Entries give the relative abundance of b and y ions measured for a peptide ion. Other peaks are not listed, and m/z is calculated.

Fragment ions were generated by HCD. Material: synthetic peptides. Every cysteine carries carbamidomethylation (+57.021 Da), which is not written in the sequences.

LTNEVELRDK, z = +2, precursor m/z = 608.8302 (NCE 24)
mz[501.764]=1.000 = y8 2+
mz[552.288]=0.890 = y9 2+
mz[660.367]=0.590 = y5
mz[1002.521]=0.590 = y8
mz[759.436]=0.500 = y6
mz[215.139]=0.340 = b2
mz[458.225]=0.280 = b4
mz[531.325]=0.280 = y4
mz[888.479]=0.240 = y7
mz[1070.548]=0.180 = b9
mz[557.293]=0.170 = b5
mz[147.113]=0.140 = y1
mz[418.241]=0.140 = y3
mz[262.140]=0.100 = y2
mz[955.521]=0.100 = b8
mz[1103.569]=0.100 = y9
mz[329.182]=0.080 = b3
mz[686.336]=0.060 = b6
mz[535.777]=0.030 = b9 2+
mz[444.743]=0.020 = y7 2+
mz[478.264]=0.020 = b8 2+
mz[799.420]=0.020 = b7

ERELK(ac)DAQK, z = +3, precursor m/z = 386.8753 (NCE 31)
mz[461.235]=1.000 = y4
mz[147.113]=0.420 = y1
mz[528.278]=0.390 = b4
mz[415.194]=0.380 = b3
mz[346.208]=0.360 = y3
mz[286.151]=0.260 = b2
mz[631.341]=0.190 = y5
mz[275.171]=0.180 = y2
mz[813.410]=0.130 = b6
mz[316.174]=0.050 = y5 2+
mz[698.383]=0.020 = b5

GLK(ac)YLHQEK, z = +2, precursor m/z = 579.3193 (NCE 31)
mz[817.420]=1.000 = y6
mz[494.267]=0.740 = y7 2+
mz[341.218]=0.660 = b3
mz[541.273]=0.570 = y4
mz[987.526]=0.490 = y7
mz[654.357]=0.430 = y5
mz[171.113]=0.210 = b2
mz[404.214]=0.190 = y3
mz[147.113]=0.140 = y1
mz[550.809]=0.120 = y8 2+
mz[504.282]=0.110 = b4
mz[1011.526]=0.100 = b8
mz[754.425]=0.090 = b6
mz[276.155]=0.070 = y2
mz[882.483]=0.070 = b7
mz[617.366]=0.040 = b5
mz[409.214]=0.020 = y6 2+